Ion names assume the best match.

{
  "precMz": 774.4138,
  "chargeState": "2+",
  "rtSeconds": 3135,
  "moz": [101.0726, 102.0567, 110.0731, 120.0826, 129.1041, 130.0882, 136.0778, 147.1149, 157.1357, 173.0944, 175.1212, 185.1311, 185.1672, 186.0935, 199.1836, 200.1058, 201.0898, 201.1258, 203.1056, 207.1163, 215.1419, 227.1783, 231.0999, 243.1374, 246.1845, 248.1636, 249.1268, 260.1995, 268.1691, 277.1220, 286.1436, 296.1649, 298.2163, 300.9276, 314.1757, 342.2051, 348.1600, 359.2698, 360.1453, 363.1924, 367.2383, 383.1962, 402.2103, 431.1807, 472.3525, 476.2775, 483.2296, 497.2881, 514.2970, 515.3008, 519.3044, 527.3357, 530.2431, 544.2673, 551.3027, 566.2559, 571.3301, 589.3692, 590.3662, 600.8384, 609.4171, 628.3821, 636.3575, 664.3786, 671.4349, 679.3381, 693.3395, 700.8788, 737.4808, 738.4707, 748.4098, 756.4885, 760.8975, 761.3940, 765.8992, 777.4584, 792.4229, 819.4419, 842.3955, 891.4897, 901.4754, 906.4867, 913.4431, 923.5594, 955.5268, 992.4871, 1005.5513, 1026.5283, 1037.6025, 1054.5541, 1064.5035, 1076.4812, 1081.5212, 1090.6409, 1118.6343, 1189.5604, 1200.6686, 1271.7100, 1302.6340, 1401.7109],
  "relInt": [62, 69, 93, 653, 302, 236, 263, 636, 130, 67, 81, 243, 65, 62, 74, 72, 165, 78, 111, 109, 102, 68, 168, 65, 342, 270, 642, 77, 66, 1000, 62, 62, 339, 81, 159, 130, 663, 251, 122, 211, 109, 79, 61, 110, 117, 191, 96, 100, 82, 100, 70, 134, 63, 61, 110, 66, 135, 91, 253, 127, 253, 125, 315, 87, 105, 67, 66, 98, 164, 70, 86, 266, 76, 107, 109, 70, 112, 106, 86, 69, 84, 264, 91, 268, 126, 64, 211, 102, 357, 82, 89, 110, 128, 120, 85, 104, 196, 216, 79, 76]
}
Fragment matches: 147.1149 = y1 | 246.1845 = y2 | 359.2698 = y3 | 472.3525 = y4 | 609.4171 = y5 | 737.4808 = y6 | 923.5594 = y7 | 1037.6025 = y8 | 519.3044 = y8++ | 1200.6686 = y9 | 600.8384 = y9++ | 1271.7100 = y10 | 636.3575 = y10++ | 700.8788 = y11++ | 277.1220 = b2 | 348.1600 = b3 | 1076.4812 = b8 | 1189.5604 = b9 | 1302.6340 = b10 | 1401.7109 = b11 | 129.1041 = y1-H2O | 130.0882 = y1-NH3 | 249.1268 = a2 | 765.8992 = precursor-NH3++ | 173.0944 = internal EA-CO | 199.1836 = internal IL-CO | 201.0898 = internal EA | 227.1783 = internal IL | 566.2559 = internal NWQH | 101.0726 = immonium Q | 102.0567 = immonium E | 110.0731 = immonium H | 120.0826 = immonium F | 136.0778 = immonium Y
Peptide call: FEAYNWQHILVK
Probability: 0.99
Competing matches: none found
Molecular formula: C75H106N18O18 | Precursor error: +12.8 ppm | Share of listed intensity explained: 52% | Bond coverage: 11 of 11 | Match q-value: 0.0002 | Stretches of unproven order: none

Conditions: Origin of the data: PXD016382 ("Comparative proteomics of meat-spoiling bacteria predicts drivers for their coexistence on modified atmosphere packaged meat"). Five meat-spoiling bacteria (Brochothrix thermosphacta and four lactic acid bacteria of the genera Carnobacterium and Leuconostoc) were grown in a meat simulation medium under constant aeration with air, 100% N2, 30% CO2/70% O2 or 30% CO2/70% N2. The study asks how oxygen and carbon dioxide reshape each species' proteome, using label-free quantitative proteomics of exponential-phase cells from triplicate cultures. The sample: material: bacterial cells; medium: meat simulation medium; time: exponential growth phase. Proteins were digested with trypsin. Instrument: Q Exactive HF-X, HCD.